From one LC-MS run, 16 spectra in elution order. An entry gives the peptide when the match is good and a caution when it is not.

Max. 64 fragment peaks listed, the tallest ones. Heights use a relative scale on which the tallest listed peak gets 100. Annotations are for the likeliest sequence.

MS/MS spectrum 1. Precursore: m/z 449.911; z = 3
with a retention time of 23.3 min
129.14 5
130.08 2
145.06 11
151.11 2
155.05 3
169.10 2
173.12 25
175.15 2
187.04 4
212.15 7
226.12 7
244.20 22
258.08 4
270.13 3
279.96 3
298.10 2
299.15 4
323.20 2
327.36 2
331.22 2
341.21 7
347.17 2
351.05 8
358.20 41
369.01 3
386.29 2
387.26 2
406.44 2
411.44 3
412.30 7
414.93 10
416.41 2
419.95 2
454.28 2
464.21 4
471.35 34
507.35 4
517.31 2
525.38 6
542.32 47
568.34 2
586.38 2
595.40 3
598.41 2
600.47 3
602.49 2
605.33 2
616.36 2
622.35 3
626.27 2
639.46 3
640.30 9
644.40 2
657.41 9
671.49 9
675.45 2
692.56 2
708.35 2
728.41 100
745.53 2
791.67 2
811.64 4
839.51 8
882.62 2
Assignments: none made
Peptide matches: not identified

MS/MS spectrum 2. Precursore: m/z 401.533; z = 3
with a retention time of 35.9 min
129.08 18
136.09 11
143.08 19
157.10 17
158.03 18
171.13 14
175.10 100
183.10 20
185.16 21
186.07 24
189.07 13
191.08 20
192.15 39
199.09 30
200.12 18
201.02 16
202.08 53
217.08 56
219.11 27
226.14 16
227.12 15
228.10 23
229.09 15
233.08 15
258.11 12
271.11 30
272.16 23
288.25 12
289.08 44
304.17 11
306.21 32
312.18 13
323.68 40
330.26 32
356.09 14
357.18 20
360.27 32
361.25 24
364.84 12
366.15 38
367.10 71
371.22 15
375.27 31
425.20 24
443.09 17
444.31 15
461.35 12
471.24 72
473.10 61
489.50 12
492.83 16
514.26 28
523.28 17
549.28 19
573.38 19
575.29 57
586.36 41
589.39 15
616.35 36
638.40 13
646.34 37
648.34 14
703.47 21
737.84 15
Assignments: none made
Peptide matches: unidentified

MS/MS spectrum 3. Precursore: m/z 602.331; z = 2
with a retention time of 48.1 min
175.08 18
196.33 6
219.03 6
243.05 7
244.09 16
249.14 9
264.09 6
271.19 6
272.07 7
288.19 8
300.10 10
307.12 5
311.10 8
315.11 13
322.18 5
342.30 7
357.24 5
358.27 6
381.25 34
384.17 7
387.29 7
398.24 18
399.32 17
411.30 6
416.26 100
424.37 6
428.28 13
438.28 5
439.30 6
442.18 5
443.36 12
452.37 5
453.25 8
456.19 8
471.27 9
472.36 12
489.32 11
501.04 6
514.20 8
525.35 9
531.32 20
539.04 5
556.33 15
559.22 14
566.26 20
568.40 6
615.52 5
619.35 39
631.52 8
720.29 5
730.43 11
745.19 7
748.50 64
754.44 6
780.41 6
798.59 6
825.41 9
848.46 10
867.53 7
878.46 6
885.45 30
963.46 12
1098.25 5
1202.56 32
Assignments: none made
Peptide matches: unknown

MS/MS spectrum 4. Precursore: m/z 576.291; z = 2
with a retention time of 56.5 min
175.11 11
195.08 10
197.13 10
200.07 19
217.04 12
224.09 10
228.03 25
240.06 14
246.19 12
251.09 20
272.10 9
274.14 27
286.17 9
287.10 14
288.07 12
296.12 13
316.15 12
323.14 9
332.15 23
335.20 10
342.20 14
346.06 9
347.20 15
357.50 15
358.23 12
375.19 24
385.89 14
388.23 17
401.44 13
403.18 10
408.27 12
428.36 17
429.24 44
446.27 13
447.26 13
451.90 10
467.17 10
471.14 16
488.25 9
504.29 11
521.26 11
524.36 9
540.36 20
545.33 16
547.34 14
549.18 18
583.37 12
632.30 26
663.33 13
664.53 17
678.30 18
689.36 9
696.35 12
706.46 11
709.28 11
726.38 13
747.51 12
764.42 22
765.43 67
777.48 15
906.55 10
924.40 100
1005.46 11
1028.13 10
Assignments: y5 521.26, y7 706.46, y8 777.48, y9 924.40, b2 228.03, b3 375.19, b4 446.27, b10 1005.46, b3-NH3 358.23, b4-NH3 429.24, a2 200.07, y3 or a3 347.20
Peptide matches:
#1 NIFAQGSSAEK (fairly confident)
Molecular formula: C49H78N14O18; Share of listed intensity explained: 29%; Bonds covered: 5 of 10

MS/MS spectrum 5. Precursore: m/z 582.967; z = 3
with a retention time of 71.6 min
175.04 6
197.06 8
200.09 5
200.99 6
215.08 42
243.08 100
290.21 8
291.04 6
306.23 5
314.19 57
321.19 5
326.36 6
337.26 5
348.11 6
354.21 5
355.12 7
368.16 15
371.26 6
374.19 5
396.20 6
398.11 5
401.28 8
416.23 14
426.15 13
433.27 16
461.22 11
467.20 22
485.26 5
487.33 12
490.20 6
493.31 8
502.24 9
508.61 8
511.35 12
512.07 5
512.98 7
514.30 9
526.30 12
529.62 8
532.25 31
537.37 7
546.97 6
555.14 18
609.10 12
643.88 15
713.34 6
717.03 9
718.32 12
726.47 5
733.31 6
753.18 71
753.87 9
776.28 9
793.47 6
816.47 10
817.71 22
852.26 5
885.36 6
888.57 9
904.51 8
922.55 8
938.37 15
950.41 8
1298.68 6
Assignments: y1 175.04, y12^2 643.88, y14^2 753.18, y15^2 817.71, b2 243.08, b3 314.19, b4 461.22, b5 532.25, y3-H2O 355.12, y4-H2O 511.35, b5-H2O 514.30, a2 215.08, a4 433.27, y9^2 or b10-H2O^2 508.61
Peptide matches:
#1 IEAFAAEETAQGRPTR (fairly confident)
Molecular formula: C74H119N23O26; Share of listed intensity explained: 50%; Bonds covered: 6 of 15

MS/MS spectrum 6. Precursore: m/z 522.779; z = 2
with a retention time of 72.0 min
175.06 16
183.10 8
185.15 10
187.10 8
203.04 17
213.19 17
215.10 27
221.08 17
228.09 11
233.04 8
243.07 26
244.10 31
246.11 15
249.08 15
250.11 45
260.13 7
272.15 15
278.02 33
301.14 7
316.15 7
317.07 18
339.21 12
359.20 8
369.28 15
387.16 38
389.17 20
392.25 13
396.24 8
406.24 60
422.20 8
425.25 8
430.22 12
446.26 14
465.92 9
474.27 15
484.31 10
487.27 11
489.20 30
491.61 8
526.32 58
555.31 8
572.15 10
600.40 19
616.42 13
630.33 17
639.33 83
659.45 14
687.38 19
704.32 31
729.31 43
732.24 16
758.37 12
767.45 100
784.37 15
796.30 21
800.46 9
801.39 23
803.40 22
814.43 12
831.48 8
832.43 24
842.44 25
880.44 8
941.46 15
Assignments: y2 244.10, y4^2 215.10, y5 526.32, y6 639.33, y7 767.45, y8^2 465.92, b2 278.02, b3 406.24, b5 616.42, b7 801.39, b2-H2O 260.13, b3-NH3 389.17, b7-NH3 784.37, b8-H2O 880.44, a2 250.11
Peptide matches:
#1 NYQLPNAPK (fairly confident)
Molecular formula: C47H73N13O14; Share of listed intensity explained: 41%; Bonds covered: 6 of 8

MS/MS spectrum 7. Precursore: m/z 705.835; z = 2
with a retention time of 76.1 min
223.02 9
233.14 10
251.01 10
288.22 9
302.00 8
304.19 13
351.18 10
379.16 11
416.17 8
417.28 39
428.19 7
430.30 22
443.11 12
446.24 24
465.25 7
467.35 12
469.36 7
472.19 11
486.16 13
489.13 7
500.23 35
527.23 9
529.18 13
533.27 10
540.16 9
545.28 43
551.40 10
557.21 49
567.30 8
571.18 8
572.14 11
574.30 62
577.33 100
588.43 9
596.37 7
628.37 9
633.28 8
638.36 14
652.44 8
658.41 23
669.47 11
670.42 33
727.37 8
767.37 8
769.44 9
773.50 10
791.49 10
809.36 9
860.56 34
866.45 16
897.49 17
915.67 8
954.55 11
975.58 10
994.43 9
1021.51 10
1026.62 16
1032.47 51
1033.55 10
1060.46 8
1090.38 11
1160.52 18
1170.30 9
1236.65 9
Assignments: none made
Peptide matches: unidentified

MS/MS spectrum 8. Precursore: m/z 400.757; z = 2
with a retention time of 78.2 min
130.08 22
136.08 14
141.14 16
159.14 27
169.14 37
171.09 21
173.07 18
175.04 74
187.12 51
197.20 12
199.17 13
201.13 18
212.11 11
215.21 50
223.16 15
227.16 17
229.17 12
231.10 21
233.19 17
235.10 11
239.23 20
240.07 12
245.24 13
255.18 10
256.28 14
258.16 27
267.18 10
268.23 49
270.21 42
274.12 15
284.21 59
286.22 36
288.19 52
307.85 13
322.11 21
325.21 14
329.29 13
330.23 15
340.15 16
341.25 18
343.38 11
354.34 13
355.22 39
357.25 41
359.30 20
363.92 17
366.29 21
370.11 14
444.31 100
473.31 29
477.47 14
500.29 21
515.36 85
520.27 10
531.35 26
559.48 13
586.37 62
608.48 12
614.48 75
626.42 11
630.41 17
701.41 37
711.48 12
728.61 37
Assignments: y1 175.04, y2 288.19, y4 444.31, y5 515.36, y6 614.48, y6^2 307.85, y7 701.41, b2 187.12, b3 286.22, b4 357.25, b7 626.42, y2-H2O 270.21, b2-H2O 169.14, b3-H2O 268.23, a2 159.14, a3 258.16
Peptide matches:
#1 VSVAGVLR (fairly confident)
Molecular formula: C35H65N11O10; Share of listed intensity explained: 45%; Bonds covered: 6 of 7

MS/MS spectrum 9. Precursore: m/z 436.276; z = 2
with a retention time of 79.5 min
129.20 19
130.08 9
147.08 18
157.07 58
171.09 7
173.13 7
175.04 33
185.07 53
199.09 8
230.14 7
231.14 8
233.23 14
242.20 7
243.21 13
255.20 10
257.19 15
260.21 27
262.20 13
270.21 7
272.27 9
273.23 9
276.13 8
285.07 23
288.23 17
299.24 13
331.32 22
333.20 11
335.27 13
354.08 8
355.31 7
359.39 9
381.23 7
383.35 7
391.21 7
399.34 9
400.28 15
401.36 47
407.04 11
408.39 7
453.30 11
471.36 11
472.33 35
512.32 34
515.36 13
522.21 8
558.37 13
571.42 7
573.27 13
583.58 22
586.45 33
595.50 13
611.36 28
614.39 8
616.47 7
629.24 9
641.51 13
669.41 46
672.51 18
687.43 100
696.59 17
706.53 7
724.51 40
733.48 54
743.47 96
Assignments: y1 175.04, y2 288.23, y3 401.36, y4 472.33, y5 573.27, y6 687.43, b2 185.07, b3 299.24, b4 400.28, b5 471.36, y2-H2O 270.21, b5-H2O 453.30, a2 157.07
Peptide matches:
#1 AINTALLR (fairly confident)
Molecular formula: C38H70N12O11; Share of listed intensity explained: 33%; Bonds covered: 6 of 7

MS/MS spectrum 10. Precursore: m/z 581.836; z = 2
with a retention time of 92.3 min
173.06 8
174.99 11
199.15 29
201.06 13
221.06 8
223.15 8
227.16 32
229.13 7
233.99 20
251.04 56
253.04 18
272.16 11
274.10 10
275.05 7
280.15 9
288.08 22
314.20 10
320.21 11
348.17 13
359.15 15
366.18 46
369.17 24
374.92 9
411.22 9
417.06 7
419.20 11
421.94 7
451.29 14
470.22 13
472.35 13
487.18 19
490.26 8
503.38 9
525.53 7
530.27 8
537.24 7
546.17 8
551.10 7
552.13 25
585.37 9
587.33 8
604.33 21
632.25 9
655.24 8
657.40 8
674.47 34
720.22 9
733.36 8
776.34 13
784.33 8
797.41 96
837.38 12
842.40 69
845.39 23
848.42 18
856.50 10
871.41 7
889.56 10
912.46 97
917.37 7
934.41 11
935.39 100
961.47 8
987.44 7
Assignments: y1 174.99, y3 359.15, y4 472.35, y5 585.37, y7 797.41, y8 912.46, y9^2 525.53, b2 251.04, b3 366.18, b8 917.37, y2-NH3 229.13, b3-H2O 348.17, a2 223.15, a7 776.34
Peptide matches:
#1 IHDPDLLLAR (confident)
Molecular formula: C52H87N15O15; Share of listed intensity explained: 34%; Bonds covered: 8 of 9

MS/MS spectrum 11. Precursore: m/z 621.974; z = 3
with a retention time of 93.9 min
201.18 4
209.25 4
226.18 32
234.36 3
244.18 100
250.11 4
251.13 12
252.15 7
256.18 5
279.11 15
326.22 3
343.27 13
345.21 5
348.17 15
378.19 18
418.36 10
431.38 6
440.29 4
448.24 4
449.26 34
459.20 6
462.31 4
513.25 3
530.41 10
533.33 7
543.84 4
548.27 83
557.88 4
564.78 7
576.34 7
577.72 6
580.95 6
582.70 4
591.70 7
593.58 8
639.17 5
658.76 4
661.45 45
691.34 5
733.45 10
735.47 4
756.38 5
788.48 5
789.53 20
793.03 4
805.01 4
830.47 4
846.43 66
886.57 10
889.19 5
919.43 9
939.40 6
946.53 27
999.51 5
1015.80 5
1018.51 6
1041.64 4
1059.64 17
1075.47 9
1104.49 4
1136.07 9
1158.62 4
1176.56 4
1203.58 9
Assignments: y3 348.17, y4 449.26, y5 548.27, y6 661.45, y8 789.53, y9 846.43, b3 378.19, b8 919.43, b9 1018.51, b10 1075.47, b12 1203.58, b13^2 658.76, y5-H2O 530.41
Peptide matches:
#1 YVDGHDMTVGGALVTNSK (fairly confident)
Molecular formula: C79H126N22O28S; Share of listed intensity explained: 42%; Bonds covered: 8 of 17

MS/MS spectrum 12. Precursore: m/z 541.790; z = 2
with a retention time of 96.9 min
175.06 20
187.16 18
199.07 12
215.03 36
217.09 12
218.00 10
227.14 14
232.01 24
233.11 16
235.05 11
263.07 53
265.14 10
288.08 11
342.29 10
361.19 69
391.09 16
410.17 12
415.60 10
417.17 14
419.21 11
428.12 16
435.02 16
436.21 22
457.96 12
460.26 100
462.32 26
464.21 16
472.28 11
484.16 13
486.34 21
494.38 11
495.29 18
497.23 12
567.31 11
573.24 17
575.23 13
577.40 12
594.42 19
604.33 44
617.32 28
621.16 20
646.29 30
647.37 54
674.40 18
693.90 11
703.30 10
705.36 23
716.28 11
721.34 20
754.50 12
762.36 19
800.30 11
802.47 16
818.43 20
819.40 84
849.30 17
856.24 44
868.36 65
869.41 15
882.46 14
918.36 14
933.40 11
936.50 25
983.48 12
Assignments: y3 391.09, y5 604.33, y6 705.36, y7 868.36, y8 983.48, b2 215.03, b8 936.50, b5-H2O 575.23, b8-H2O 918.36, a2 187.16, y7 isotope 869.41
Peptide matches:
#1 VDYTNVMIK (leaning)

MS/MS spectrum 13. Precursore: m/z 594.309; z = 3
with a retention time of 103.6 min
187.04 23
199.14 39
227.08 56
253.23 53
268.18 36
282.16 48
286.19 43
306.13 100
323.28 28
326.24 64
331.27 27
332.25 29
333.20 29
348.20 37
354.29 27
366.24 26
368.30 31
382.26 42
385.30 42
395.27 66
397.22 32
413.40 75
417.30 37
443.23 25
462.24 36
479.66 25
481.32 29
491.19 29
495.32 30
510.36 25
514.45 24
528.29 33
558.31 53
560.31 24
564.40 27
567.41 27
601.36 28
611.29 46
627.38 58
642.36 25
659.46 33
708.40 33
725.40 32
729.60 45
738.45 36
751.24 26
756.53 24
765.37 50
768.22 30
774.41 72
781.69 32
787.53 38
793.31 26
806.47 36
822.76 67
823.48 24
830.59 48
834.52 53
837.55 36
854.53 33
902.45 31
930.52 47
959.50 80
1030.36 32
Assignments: y2 306.13, y7^2 417.30, y8 930.52, y12^2 708.40, y13^2 765.37, y13^3 510.36, y14^2 822.76, b2 253.23, b3 366.24, b4 495.32, b13^2 738.45, y5-H2O 601.36, b6^2 or b3-H2O 348.20
Peptide matches:
#1 HDIEAERPTILAEMR (tentative)

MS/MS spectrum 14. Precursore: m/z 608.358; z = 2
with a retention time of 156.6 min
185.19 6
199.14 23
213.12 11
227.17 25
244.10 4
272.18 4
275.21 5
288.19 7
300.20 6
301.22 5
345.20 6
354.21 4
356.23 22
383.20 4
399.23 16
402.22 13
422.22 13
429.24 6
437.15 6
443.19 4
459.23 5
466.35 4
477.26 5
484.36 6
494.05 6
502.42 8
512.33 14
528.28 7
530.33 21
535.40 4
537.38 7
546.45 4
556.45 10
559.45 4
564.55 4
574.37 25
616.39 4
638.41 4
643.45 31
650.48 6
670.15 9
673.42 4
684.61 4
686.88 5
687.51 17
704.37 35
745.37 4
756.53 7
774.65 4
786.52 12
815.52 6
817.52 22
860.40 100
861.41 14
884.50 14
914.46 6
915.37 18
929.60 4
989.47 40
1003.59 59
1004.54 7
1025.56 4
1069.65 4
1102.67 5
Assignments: y4 422.22, y5 535.40, y6 650.48, y8 860.40, y9 989.47, y10 1102.67, b2 227.17, b3 356.23, b10 1069.65, y7-H2O 745.37, a2 199.14, y8 isotope 861.41
Peptide matches:
#1 ILEPLDLGFAK (fairly confident)
#2 LVWLETDVLK (doubtful)
Molecular formula: C58H94N12O16; Share of listed intensity explained: 34%; Bonds covered: 7 of 10

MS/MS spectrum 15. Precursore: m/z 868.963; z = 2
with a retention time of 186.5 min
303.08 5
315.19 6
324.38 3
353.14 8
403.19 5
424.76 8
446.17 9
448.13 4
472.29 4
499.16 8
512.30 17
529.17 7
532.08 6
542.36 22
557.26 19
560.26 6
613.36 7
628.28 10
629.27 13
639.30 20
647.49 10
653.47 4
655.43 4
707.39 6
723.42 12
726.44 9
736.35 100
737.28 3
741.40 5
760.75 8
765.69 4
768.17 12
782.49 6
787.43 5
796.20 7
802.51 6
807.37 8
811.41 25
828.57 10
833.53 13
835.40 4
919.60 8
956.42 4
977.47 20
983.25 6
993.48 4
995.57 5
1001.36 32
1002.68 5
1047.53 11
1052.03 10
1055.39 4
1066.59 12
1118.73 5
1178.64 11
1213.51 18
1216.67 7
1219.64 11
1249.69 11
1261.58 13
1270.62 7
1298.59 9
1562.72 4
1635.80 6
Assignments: y5 639.30, y6 736.35, y8 977.47, b5 560.26, b6 647.49, b14 1562.72, b4-NH3 472.29, b5-H2O 542.36, b6-H2O 629.27, y6 isotope 737.28
Peptide matches:
#1 EVLFASLLQPMFADR (leaning)

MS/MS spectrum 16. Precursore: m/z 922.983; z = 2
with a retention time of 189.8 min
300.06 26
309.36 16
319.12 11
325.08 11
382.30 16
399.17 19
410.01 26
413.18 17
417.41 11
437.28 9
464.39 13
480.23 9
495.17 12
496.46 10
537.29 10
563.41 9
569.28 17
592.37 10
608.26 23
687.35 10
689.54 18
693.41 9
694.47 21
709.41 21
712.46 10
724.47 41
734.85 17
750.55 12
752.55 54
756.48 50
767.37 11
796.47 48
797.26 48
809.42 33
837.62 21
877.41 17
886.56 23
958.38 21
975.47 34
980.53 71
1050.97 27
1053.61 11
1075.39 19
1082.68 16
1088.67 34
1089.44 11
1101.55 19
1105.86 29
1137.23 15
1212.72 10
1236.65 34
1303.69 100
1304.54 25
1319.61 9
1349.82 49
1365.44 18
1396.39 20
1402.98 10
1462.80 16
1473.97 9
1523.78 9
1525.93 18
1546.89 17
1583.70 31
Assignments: none made
Peptide matches: not identified

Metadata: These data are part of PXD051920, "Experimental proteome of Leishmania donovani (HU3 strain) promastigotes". This sample is of Leishmania donovani origin. Mid-log promastigotes lysed in SDS/urea buffer; S-Trap trypsin digestion or short-run SDS-PAGE in-gel digestion with trypsin or chymotrypsin; C18 desalting; nanoLC (180 min gradient, C18) on LTQ-Orbitrap Velos Pro, top-20 DDA with dynamic exclusion. Sample details: strain: HU3; material: promastigote cells; time: mid-logarithmic growth phase; medium: RPMI with 10% fetal bovine serum and hemin. The digesting enzyme was trypsin. Spectra from LTQ Orbitrap Velos. Fragment tolerance: 0.5 m/z.